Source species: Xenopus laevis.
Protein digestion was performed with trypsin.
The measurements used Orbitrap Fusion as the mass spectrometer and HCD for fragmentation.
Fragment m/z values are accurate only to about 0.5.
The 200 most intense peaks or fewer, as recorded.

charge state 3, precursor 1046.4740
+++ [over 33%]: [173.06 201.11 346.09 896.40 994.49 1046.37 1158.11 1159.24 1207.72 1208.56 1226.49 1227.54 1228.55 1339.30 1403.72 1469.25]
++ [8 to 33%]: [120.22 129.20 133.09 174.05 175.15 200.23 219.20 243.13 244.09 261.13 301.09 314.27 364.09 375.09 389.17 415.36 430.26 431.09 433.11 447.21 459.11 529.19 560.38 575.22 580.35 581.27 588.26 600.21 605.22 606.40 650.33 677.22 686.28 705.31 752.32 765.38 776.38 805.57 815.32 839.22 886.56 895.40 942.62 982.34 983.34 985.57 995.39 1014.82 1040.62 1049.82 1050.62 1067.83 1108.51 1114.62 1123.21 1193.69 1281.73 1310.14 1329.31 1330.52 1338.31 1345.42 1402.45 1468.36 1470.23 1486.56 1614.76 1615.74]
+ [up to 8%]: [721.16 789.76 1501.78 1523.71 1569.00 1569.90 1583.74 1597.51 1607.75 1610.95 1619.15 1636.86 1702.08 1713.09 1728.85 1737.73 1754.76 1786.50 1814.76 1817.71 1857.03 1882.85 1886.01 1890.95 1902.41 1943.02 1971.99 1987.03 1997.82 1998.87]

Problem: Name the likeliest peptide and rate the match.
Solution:
1. TVMENFVAFVDKCCAADDKEACFAVEGPK [near certain, 99%]

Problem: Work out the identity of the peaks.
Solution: 173.06 is a2, 1469.25 is y27²⁺, 201.11 is b2, 1208.56 is y23²⁺, 1339.30 is y25²⁺, 1403.72 is y26²⁺, 1123.21 is y21²⁺, 129.20 is y1-H2O, 1049.82 is y20²⁺, 1040.62 is parent-H2O³⁺, 1114.62 is y21-H2O²⁺, 430.26 is y4, 529.19 is y5, 314.27 is b3-H2O, 301.09 is y3, 244.09 is y2, 600.21 is y6, 575.22 is b5, 120.22 is Imm-F, 705.31 is b6-NH3 or y13²⁺

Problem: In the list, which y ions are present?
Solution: y2, y3, y4, y5, y6, y20, y21, y23, y25, y26 and y27.

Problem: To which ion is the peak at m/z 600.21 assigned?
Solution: The peak at m/z 600.21 is y6: the last 6 residues (AVEGPK), charge 1+.

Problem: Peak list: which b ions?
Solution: b2 and b5.

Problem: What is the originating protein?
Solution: Albumin (ALB, P02769, Bos taurus), residues 569 to 597.